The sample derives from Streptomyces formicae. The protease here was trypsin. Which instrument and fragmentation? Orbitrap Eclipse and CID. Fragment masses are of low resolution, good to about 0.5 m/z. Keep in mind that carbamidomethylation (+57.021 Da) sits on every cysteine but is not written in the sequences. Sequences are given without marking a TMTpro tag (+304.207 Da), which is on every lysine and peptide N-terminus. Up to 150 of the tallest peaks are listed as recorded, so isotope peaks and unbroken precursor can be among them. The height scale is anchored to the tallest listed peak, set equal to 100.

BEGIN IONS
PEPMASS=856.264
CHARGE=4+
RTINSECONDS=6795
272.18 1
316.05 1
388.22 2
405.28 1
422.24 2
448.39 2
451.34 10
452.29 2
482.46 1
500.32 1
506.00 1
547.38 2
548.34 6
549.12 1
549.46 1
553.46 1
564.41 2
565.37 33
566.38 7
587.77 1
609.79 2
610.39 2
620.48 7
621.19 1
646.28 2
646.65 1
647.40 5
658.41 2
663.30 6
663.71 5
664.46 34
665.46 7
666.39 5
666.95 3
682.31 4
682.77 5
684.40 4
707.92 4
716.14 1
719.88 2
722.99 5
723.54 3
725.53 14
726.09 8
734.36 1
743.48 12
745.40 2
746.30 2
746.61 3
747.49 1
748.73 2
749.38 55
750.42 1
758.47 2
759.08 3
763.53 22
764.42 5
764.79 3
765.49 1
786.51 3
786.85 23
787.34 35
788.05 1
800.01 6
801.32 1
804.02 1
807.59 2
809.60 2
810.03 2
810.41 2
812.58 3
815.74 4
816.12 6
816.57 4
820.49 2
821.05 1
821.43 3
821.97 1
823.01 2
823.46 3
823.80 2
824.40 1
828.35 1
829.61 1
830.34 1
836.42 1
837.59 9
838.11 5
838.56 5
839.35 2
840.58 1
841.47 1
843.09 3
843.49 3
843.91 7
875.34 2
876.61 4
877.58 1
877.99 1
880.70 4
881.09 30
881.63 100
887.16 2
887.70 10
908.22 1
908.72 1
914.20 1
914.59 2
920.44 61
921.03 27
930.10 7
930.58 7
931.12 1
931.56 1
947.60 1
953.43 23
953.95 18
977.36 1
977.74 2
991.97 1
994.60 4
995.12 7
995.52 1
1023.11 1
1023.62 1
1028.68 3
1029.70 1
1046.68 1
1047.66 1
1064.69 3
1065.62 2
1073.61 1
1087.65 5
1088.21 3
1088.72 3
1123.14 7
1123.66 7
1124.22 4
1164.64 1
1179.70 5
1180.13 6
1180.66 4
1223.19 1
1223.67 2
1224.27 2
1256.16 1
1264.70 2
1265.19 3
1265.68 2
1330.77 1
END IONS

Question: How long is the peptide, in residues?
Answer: The peptide is 24 residues long.

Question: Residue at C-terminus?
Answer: That is lysine (K).

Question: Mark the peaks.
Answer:
ion	m/z
y3	664.46
y2	565.37
b12-H2O++	921.03
y4	763.53
y15++	953.95
y1	451.34
y2 isotope	566.38
y3 isotope	665.46
b12++	930.10
b16++	1123.14
y4 isotope	764.42
b17++	1179.70
y5	876.61
b13++	994.60
y7	1064.69
y1 isotope	452.29
y7 isotope	1065.62
y5 isotope	877.58

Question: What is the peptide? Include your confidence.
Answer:
  ASKPLLIIAEDVEGEALSTLVVNK, 99%

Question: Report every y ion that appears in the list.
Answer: y1, y2, y3, y4, y5, y7 and y15.

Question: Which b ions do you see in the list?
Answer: b12, b13, b16 and b17.

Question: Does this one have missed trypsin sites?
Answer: None were missed.